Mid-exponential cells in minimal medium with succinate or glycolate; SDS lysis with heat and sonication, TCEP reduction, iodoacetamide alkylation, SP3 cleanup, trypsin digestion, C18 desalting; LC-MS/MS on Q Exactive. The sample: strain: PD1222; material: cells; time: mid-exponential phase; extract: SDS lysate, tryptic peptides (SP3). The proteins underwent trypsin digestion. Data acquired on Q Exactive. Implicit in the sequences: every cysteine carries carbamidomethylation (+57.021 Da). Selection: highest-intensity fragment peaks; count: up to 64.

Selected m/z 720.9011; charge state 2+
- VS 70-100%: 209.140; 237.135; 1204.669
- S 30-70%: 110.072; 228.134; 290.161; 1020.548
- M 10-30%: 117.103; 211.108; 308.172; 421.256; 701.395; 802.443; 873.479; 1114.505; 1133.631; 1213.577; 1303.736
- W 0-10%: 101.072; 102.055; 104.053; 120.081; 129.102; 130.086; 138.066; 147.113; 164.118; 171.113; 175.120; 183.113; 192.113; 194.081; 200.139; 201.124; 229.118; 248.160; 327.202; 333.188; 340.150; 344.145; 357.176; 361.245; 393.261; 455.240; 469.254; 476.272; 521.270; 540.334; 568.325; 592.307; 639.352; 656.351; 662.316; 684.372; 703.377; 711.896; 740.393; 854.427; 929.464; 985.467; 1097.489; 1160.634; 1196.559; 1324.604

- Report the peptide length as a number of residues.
  Peptide length = 14 residues.

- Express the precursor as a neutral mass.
  Computed: 1439.788 Da. Method: (m/z − 1.00728) × 2.

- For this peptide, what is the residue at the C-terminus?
  R, arginine.

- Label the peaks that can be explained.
    175.120 y1
  333.188 y3
  701.395 y7
  802.443 y8
  873.479 y9
  1020.548 y10
  1133.631 y11
  1204.669 y12
  1303.736 y13
  237.135 b2
  308.172 b3
  421.256 b4
  568.325 b5
  684.372 y7-NH3
  290.161 b3-H2O
  209.140 a2
  393.261 a4
  711.896 precursor-H2O²⁺
  171.113 VA internal
  183.113 TV-H2O internal
  201.124 TV internal
  110.072 Imm-H
  120.081 Imm-F

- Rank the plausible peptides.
  - HVALFATPATVASR (confidence 99%)
Likely interfering peptide: VQVEMNTYDLTK/2 at m/z 720.86, with y1 147.113, b2 228.134, y2 248.160, b3 327.202, y3 361.245, y4 476.272, y7 854.427, y8 985.467, y9 1114.505, y10 1213.577